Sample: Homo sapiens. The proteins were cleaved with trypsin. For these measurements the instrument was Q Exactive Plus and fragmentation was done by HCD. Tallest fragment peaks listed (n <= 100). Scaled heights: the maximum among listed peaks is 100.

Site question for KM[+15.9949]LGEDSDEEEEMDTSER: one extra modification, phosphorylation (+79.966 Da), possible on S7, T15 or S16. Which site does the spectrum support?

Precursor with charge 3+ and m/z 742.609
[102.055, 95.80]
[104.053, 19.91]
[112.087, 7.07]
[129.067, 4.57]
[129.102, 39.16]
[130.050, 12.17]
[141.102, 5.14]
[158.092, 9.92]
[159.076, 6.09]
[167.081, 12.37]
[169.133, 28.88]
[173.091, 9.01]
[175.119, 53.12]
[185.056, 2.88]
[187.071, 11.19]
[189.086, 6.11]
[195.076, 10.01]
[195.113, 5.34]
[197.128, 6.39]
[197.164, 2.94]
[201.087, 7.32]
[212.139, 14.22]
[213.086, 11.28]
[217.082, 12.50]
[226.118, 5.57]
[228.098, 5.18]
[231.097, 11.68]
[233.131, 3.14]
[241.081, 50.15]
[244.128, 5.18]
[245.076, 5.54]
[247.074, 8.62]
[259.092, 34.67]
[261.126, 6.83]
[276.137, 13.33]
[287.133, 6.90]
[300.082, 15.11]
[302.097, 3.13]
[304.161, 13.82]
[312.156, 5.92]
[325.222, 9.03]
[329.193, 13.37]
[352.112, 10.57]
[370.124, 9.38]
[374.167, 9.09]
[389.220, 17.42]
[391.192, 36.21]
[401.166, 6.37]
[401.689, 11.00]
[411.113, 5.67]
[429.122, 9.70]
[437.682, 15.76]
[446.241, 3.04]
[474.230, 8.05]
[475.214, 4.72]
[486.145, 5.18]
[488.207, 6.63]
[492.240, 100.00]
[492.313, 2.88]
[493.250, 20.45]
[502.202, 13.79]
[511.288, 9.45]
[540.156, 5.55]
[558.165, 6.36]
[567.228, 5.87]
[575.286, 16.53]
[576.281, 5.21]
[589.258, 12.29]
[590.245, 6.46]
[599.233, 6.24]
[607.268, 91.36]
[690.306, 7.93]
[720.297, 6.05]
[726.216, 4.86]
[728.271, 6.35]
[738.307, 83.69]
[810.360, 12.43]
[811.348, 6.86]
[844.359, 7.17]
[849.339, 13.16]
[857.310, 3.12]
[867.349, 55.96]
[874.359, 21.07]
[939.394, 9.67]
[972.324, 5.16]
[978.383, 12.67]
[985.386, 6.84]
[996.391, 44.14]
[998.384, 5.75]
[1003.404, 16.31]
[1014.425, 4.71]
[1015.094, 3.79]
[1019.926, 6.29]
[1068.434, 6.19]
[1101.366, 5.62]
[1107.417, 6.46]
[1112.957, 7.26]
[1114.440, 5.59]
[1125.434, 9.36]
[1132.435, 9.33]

Placement on S7 fits y4 at 492.240, y5 at 607.268 and y6 at 738.307; placement on T15 does not. The assignment to S7 agrees with y4 at 492.240, y5 at 607.268 and y6 at 738.307, while the assignment to S16 does not. The modification is placed on S7, which gives KM[+15.9949]LGEDS[+79.9663]DEEEEMDTSER.

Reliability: very high, 99%
Ions assigned: 492.240: y4; 102.055: immonium E; 607.268: y5; 738.307: y6; 867.349: y7; 175.119: y1; 241.081: internal EE-H2O; 996.391: y8; 391.192: y3; 259.092: internal EE; 874.359: b8-H3PO4; 104.053: immonium M; 389.220: b3; 575.286: b5; 1003.404: b9-H3PO4; 437.682: b8-H3PO4++; 212.139: b2-CH4SO; 304.161: y2; 502.202: b9-H3PO4++; 276.137: b2; 849.339: y7-H2O; 978.383: y8-H2O; 217.082: internal DT; 589.258: y5-H2O; 231.097: internal EE-CO; 187.071: internal GE; 158.092: y1-NH3; 511.288: b5-CH4SO; 1125.434: y9; 1132.435: b10-H3PO4; 374.167: y3-NH3; 325.222: b3-CH4SO; 247.074: internal MD; 474.230: y4-H2O; 690.306: b6; 112.087: immonium R-NH3; 287.133: y2-NH3; 261.126: internal M[+15.9949]L; 590.245: y5-NH3; 1107.417: y9-H2O; 189.086: internal TS; 159.076: internal GE-CO; 720.297: y6-H2O; 1101.366: b9; 245.076: internal ED; 195.113: b3++; 475.214: y4-NH3; 233.131: internal M[+15.9949]L-CO; 302.097: internal GED; 857.310: b7; 446.241: b4